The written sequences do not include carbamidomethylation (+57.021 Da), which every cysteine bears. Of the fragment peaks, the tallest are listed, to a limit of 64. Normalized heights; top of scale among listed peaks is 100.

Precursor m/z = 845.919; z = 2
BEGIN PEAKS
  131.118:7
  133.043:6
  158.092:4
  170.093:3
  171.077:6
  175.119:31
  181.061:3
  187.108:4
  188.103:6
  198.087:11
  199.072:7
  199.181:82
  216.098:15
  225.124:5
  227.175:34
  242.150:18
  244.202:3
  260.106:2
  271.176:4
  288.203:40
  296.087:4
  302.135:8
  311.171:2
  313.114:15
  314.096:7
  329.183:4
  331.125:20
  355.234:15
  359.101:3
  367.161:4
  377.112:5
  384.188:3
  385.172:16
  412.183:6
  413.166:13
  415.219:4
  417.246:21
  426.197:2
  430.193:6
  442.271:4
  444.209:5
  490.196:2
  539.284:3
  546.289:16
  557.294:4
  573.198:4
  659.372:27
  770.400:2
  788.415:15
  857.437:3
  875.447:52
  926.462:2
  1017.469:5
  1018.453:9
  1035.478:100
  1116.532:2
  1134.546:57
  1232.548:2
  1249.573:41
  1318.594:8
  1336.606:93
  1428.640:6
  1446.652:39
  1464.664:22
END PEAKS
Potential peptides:
- LLQSDVCSELEELR [very strong, 99%]
Modifications: only the fixed ones | Elemental formula: C70H119N19O27S | Calculated mass: 1689.8244 Da | Intensity explained: 89% | Bonds covered: 12 of 13 | Neutral mass: 1689.823 Da | Residues whose order the peaks leave open: none
Assignments: imm(C(cam)) at 133.043, y(1)-NH3 at 158.092, y(1) at 175.119, int QS-CO at 188.103, int QS-H2O at 198.087, a(2) at 199.181, int QS at 216.098, b(2) at 227.175, int LQ at 242.150, int VC at 260.106, y(2)-NH3 at 271.176, y(2) at 288.203, int SDV at 302.135, int LQS-H2O at 311.171, int QSD-H2O at 313.114, int LQS at 329.183, int QSD at 331.125, b(3) at 355.234, int CSE-H2O at 359.101, int CSE at 377.112, y(3) at 417.246, int QSDV at 430.193, b(4) at 442.271, int LQSD at 444.209, int CSEL at 490.196, b(5)-H2O at 539.284, y(4) at 546.289, b(5) at 557.294, y(5) at 659.372, y(6)-H2O at 770.400, y(6) at 788.415, y(7)-H2O at 857.437, y(7) at 875.447, y(8)-H2O at 1017.469, y(8)-NH3 at 1018.453, y(8) at 1035.478, y(9)-H2O at 1116.532, y(9) at 1134.546, y(10)-NH3 at 1232.548, y(10) at 1249.573, y(11)-H2O at 1318.594, y(11) at 1336.606, y(12)-H2O at 1446.652, y(12) at 1464.664

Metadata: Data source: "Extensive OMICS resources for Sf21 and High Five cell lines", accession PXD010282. Organisms in this study: Spodoptera frugiperda and Trichoplusia ni. Recorded for this sample: strain: Sf21; material: cells; extract: tryptic peptides, high pH reversed-phase prefractionated; method: MaxQuant Andromeda peak list, HCD FTMS. Enzymatic digestion was performed using trypsin. Charge deconvolution was applied to those fragments whose charge was readable.